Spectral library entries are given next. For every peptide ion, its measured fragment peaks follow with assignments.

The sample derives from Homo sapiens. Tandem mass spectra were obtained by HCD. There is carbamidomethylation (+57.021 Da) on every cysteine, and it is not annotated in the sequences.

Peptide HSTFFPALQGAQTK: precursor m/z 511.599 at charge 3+
620.279;100.0 [b5]
120.080;56.9 [Imm-F]
788.368;51.1 [b7]
504.276;46.8 [y5]
110.071;43.6 [Imm-H]
632.332;31.1 [y6]
473.211;30.4 [b4]
615.307;29.7 [y6-NH3]
405.198;26.7
745.415;24.2 [y7]
809.392;23.9
185.164;20.4
549.276;17.5
508.302;17.2
225.098;15.2 [b2]
749.442;15.0
169.096;14.7 [internal PA]
712.338;14.6
101.071;13.7 [Imm-Q]
136.075;13.4
592.283;13.2 [a5]
619.329;12.7
602.269;12.6 [b5-H2O]
233.127;12.5
636.363;11.9
248.159;11.7 [y2]
455.200;11.7 [b4-H2O]
157.133;11.3
350.217;10.9
141.102;10.7 [internal PA-CO]
816.453;10.6 [y8]
614.325;10.0 [y6-H2O]
137.116;9.4
457.258;9.3 [y9^2]
359.165;9.1 [b6^2]
913.503;9.0 [y9]
129.102;8.9 [y1-H2O]
213.159;8.7
151.137;8.1
257.123;8.0 [internal QGA]
770.356;7.9 [b7-H2O]
155.126;7.9
251.149;7.1
242.150;7.0 [internal LQ]
147.112;6.8 [y1]
760.372;6.4 [a7]
339.209;6.3
901.446;6.2 [b8]
187.107;6.1
282.179;6.0 [internal PAL]
133.127;5.8
149.023;5.8
268.210;5.7
447.253;5.7 [y4]
267.116;5.6
207.087;5.6 [b2-H2O]
478.745;5.3
726.383;5.2
480.741;5.2
376.217;5.1 [y3]
396.698;5.1
525.344;5.0
131.117;4.9
438.315;4.6
Match confidence: confident

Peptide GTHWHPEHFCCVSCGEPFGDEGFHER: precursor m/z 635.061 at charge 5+
595.764;100.0 [y10^2]
946.399;42.3 [y8]
397.512;31.1 [y10^3]
1093.471;22.7 [y9]
547.238;22.1 [y9^2]
679.778;21.0
774.352;20.9 [y6]
473.705;18.7 [y8^2]
775.325;16.7
725.286;16.0 [b11^2]
645.299;15.6 [y5]
1190.532;14.5 [y10]
619.272;14.1 [b5]
441.219;12.8 [y3]
809.828;12.2 [b13-H2O^2 isotope]
602.286;11.4
927.364;11.4 [b15^2 isotope]
417.177;11.1 [internal PFGD]
818.333;11.1 [b13^2]
809.322;10.7 [b13-H2O^2]
474.527;10.5
245.128;10.2 [internal PF]
645.767;10.2
889.382;9.6 [y7]
711.286;9.1
347.102;9.0 [internal CGE]
926.859;8.9 [b15^2]
482.216;8.9 [b4]
774.816;8.7 [b12^2]
378.674;8.6 [y6-H2O^2]
574.269;8.4
304.161;7.3 [y2]
296.136;7.0 [b3]
881.351;6.4
591.275;6.4 [a5]
729.310;6.3
760.815;6.0
507.882;6.0
625.948;5.9
992.381;5.8
588.573;5.6
453.855;5.5
890.374;5.5
539.889;5.5
991.376;5.1 [b16^2]
568.261;5.1
628.296;5.1
423.184;5.0 [b7^2]
545.893;4.8 [b13^3]
587.907;4.8
248.070;4.7 [internal SC]
453.520;3.2
251.151;3.1
565.252;3.1 [b9^2]
982.431;3.1 [b8]
845.360;3.1 [b7]
651.279;3.0 [y11-H2O^2]
229.155;2.9
445.192;2.8 [y7^2]
491.720;2.7 [b8^2]
562.889;2.7
323.158;2.7 [y5^2]
616.375;2.7
507.550;2.6
Match confidence: confident

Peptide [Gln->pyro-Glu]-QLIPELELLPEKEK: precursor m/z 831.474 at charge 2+
662.871;100.0 [y11^2]
630.345;63.9 [y5]
227.102;44.3 [internal PE]
469.229;30.1 [internal PELE]
1098.640;25.7 [y9]
1324.733;24.8 [y11]
985.556;21.5 [y8]
340.187;19.8 [internal IPE]
743.428;19.0 [y6]
582.314;16.0 [internal PELEL]
199.108;14.5 [internal PE-CO]
856.512;13.8 [y7]
695.397;9.3 [internal PELELL]
355.197;8.2 [internal PEK]
404.252;8.2 [y3]
564.304;8.0 [b5]
1227.683;7.4 [y10]
129.102;6.0 [y1-H2O]
120.081;5.8
653.870;5.6 [y11-H2O^2]
276.155;5.5 [y2]
484.238;5.2 [internal PEKE]
644.864;5.1
310.212;4.5 [a3]
243.133;4.2 [internal EL]
272.160;4.0
806.435;3.9 [b7]
258.144;3.9 [y2-H2O]
667.405;3.7
554.318;3.7
967.549;3.5 [y8-H2O]
833.419;3.5
549.823;3.5 [y9^2]
1034.570;3.4
147.113;3.4 [y1]
612.332;3.3 [y5-H2O]
338.206;3.3 [b3]
732.351;3.1
1064.541;3.0
466.230;2.9
1178.609;2.8
441.234;2.8
173.129;2.7
312.192;2.7
356.216;2.6 [internal LEL]
614.350;2.6 [y10^2]
594.271;2.1
533.296;1.7 [y4]
525.234;1.6
136.076;1.6
240.134;1.5
451.219;1.5
469.286;1.5
677.395;1.5
130.087;1.5 [y1-NH3]
1008.004;1.5
339.168;1.4
435.260;1.4 [b4]
536.310;1.3 [a5]
719.412;1.3 [y12^2]
605.338;1.2 [y10-H2O^2]
1327.761;1.2
201.123;1.2
777.413;1.2
Match confidence: confident

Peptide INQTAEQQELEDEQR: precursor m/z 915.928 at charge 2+
1303.578;100.0 [y10]
1374.612;84.3 [y11]
1475.668;66.1 [y12]
1046.480;60.7 [y8]
918.407;60.0 [y7]
547.246;58.5 [y4]
1174.510;53.8
789.368;49.8 [y6]
432.218;44.2 [y3]
676.289;42.8 [y5]
1305.588;35.7
356.192;35.7 [b3]
228.134;35.3 [b2]
1175.541;33.5
1157.511;32.1 [y9-NH3]
303.177;31.8 [y2]
243.109;31.3 [internal NQ]
1477.642;18.7
793.862;17.4 [y13-H2O^2 isotope]
714.329;16.9
907.418;13.0 [parent-NH3^2]
1729.699;12.3
175.119;11.8 [y1]
1390.673;11.5
1184.638;11.5
906.900;11.5
793.367;11.2 [y13-H2O^2]
1029.454;11.2 [y8-NH3]
415.198;11.1 [y3-NH3]
397.180;11.1
528.277;11.0 [b5]
304.161;10.9
750.332;10.4
440.221;10.2
326.146;10.1
640.292;10.1 [b6-NH3]
553.001;10.1
226.082;10.0
755.675;9.9
381.673;8.9
535.789;8.8
511.254;8.7 [b5-NH3]
457.243;7.9 [b4]
256.707;6.3
181.709;5.5
172.586;5.0
134.732;4.9
138.675;4.7
Match confidence: confident